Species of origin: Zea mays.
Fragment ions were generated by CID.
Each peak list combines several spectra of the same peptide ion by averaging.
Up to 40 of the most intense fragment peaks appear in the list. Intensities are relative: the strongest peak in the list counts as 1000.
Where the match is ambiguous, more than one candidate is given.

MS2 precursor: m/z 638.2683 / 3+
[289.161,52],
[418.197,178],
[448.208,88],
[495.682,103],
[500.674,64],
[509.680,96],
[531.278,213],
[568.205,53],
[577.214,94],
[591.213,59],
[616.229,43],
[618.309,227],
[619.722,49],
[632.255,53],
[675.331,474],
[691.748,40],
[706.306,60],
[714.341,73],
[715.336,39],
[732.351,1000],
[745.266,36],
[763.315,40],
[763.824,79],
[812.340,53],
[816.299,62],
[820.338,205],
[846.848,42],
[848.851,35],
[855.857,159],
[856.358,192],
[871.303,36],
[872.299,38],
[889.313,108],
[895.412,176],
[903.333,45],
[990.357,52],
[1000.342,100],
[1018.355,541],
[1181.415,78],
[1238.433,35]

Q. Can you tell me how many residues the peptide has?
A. Number of residues: 17.

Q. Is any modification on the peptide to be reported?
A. Modifications to report: none.

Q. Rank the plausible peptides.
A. DSANDRDDEYGGSLENR [0.99]

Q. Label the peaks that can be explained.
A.
418.197 y3
448.208 y8^2
500.674 b9-H2O^2
509.680 b9^2
531.278 y4
591.213 b10^2
618.309 y5
619.722 b11^2
632.255 p-H2O^3
675.331 y6
691.748 b13^2
714.341 y7-H2O
715.336 y7-H2O isotope
732.351 y7
763.315 y13^2
820.338 y14^2
846.848 y15-H2O^2
855.857 y15^2
856.358 y15^2 isotope
871.303 b8-H2O
872.299 b8-H2O isotope
889.313 b8
895.412 y8
990.357 a9
1000.342 b9-H2O
1018.355 b9
1181.415 b10
1238.433 b11

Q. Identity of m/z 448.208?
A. The signal at m/z 448.208 corresponds to y8^2, namely the last 8 residues (YGGSLENR), charge 2+.